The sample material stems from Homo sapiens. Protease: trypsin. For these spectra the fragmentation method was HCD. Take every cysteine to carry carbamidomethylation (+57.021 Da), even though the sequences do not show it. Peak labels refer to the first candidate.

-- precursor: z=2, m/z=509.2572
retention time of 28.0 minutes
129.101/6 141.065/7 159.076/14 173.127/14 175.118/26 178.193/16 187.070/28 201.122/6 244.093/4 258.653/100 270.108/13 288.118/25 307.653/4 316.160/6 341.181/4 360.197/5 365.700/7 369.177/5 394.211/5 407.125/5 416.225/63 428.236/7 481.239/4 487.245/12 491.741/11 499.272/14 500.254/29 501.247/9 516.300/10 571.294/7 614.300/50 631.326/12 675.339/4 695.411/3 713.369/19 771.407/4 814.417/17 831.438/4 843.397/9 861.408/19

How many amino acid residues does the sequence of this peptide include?
9 residues in total.

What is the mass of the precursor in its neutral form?
1016.500 Da, the result of (m/z minus 1.00728) times 2.

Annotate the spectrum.
y1+ +R at 175.118; y4+ +ANR at 516.300; y4++ at 258.653; y5+ +D at 631.326; y6++ +V at 365.700; y7+ +T at 831.438; y7++ at 416.225; b2+ +GE at 187.070; b3+ +T at 288.118; b8+ at 843.397; y3-NH3+ at 428.236; y4-NH3+ at 499.272; y5-NH3+ at 614.300; y5-NH3++ at 307.653; y6-NH3+ at 713.369; y7-NH3+ at 814.417; b3-H2O+ at 270.108; b4-H2O+ at 369.177; a2+ at 159.076; precursor-H2O++ at 500.254; int TV-CO at 173.127; int TV at 201.122

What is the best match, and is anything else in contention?
GETVDANRR, 99%

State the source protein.
Cell adhesion molecule CEACAM8 (CEACAM8, P31997), residues 70 to 78.

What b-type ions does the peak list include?
b2, b3 and b8.

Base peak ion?
m/z 258.653: y4++, the last 4 residues (ANRR), charge 2+.